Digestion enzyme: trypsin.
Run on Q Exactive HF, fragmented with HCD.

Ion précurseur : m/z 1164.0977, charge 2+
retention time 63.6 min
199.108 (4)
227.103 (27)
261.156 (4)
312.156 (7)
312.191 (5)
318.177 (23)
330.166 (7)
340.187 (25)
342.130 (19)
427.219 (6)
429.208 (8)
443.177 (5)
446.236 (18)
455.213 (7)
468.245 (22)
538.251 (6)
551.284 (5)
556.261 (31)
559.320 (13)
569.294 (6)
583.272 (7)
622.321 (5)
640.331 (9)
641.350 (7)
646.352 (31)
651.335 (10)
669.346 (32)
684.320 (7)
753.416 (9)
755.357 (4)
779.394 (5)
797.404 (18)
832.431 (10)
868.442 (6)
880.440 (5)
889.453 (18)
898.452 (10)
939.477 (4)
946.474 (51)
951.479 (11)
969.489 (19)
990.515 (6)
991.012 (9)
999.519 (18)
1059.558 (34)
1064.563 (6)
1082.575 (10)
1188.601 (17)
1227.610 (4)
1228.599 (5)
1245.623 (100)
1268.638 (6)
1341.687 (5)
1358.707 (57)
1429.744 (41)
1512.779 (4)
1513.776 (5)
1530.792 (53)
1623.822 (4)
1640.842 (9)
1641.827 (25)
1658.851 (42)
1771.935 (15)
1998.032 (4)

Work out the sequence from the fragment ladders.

Neutral precursor mass: 2326.181 Da, from m/z 1164.0977 at charge 2+.

Take water plus a proton (19.018) as the start and read the y series from the C-terminus:
y2 261.156: +242.138 = a mass that would fit E + L/I, or K + N
y3 318.177: +57.021 = G
y4 446.236: +128.059 = Q
y5 559.320: +113.084 = L/I
y6 646.352: +87.032 = S
y7 832.431: +186.079 = W
y8 889.453: +57.022 = G
y9 946.474: +57.021 = G
y10 1059.558: +113.084 = L/I
y11 1188.601: +129.043 = E
y12 1245.623: +57.022 = G
y13 1358.707: +113.084 = L/I
y14 1429.744: +71.037 = A
y15 1530.792: +101.048 = T
y16 1658.851: +128.059 = Q
y17 1771.935: +113.084 = L/I
y19 1998.032: +226.097 = a mass that would fit E + P
Between the last y ion and the whole peptide (MH+): 329.16 = unidentified residues

Reading the b ions from the N-terminus, with a proton (1.007) as the start:
b? 330.166: +329.159 = unidentified residues
b? 427.219: +97.053 = P
b? 556.261: +129.042 = E
b? 669.346: +113.085 = L/I
b? 797.404: +128.058 = Q
b? 898.452: +101.048 = T
b? 969.489: +71.037 = A
b? 1082.575: +113.086 = L/I
b? 1268.638: +186.063 = a mass that would fit W, or A + D, or E + G

Sequence with mass gaps: [gap 329.159]PELQTALGELGGWSLQG[gap 242.138]. L is written for L/I.

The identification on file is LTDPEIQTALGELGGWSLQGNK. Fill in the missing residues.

329.159 Da is LTD, whose residues add up to 329.159.
242.138 Da is NK, whose residues add up to 242.138.
The peptide's calculated mass is 2326.180 Da.

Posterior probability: 99%
Fragment assignments:
- 199.11: internal PE-28
- 227.10: internal PE
- 261.16: y2
- 312.16: b3-18
- 318.18: y3
- 330.17: b3
- 340.19: internal PEI
- 342.13: internal DPE
- 427.22: b4
- 429.21: y4-17
- 443.18: internal TDPE
- 446.24: y4
- 455.21: internal DPEI
- 468.25: internal PEIQ
- 538.25: b5-18
- 556.26: b5
- 559.32: y5
- 569.29: internal PEIQT
- 640.33: internal PEIQTA
- 641.35: a6
- 646.35: y6
- 651.34: b6-18
- 669.35: b6
- 779.39: b7-18
- 797.40: b7
- 832.43: y7
- 880.44: b8-18
- 889.45: y8
- 898.45: b8
- 946.47: y9
- 951.48: b9-18
- 969.49: b9
- 990.52: y19-18^2
- 991.01: y19-17^2
- 999.52: y19^2
- 1059.56: y10
- 1064.56: b10-18
- 1082.58: b10
- 1188.60: y11
- 1227.61: y12-18
- 1228.60: y12-17
- 1245.62: y12
- 1268.64: b12
- 1341.69: y13-17
- 1358.71: y13
- 1429.74: y14
- 1512.78: y15-18
- 1513.78: y15-17
- 1530.79: y15
- 1640.84: y16-18
- 1641.83: y16-17
- 1658.85: y16
- 1771.94: y17
- 1998.03: y19